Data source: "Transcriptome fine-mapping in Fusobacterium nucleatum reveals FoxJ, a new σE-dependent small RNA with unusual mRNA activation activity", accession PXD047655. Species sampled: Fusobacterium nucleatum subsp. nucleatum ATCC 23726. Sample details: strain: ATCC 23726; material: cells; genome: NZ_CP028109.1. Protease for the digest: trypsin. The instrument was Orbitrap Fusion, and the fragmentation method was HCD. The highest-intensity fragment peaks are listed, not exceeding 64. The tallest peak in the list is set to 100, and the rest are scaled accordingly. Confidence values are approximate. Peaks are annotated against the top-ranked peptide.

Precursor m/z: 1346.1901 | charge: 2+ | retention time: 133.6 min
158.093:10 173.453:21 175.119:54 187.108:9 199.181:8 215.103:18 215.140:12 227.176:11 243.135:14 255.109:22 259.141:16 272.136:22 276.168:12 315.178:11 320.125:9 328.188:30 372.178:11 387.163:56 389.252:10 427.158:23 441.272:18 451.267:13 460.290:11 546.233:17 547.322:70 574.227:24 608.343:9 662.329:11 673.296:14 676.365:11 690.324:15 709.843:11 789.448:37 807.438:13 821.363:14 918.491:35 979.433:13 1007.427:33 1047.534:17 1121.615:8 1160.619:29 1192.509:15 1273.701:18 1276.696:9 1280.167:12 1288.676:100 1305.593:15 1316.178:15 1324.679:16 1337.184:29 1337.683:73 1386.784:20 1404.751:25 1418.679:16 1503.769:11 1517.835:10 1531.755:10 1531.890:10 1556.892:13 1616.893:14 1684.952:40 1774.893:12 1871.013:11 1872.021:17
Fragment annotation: 158.09 = y1-17; 175.12 = y1; 199.18 = internal IL-28; 215.14 = internal LT; 227.18 = internal IL; 243.14 = internal LE; 255.11 = b2-17; 259.14 = y2-17; 272.14 = b2; 276.17 = y2; 320.13 = internal DGF; 372.18 = internal LEE; 387.16 = b3; 389.25 = y3; 427.16 = b4-17; 460.29 = y4; 547.32 = y5; 574.23 = b5-17; 662.33 = a6; 673.30 = b6-17; 676.37 = y6; 690.32 = b6; 709.84 = b14(2+); 789.45 = y7; 821.36 = b7; 918.49 = y8; 979.43 = a9; 1007.43 = b9; 1047.53 = y9; 1160.62 = y10; 1192.51 = b12; 1273.70 = y11; 1280.17 = y24-17(2+); 1288.68 = y24(2+); 1305.59 = b13; 1337.18 = prec-18(2+); 1337.68 = prec-17(2+); 1386.78 = y12; 1418.68 = b14; 1503.77 = a15; 1531.76 = b15; 1556.89 = y14; 1684.95 = y16; 1871.01 = y18; 1872.02 = y18+i
Match: DRDGFVMGEGAGILILEELESALTR, 99%
Mods: none | Chemical formula: C116H191N31O40S | Precursor error: +2.6 ppm | Intensity explained: 79% | Bond coverage: 20 of 24 | Measured neutral mass: 2690.366 Da | Order not shown by the fragments: G4-V6, G8-E9, G10-A11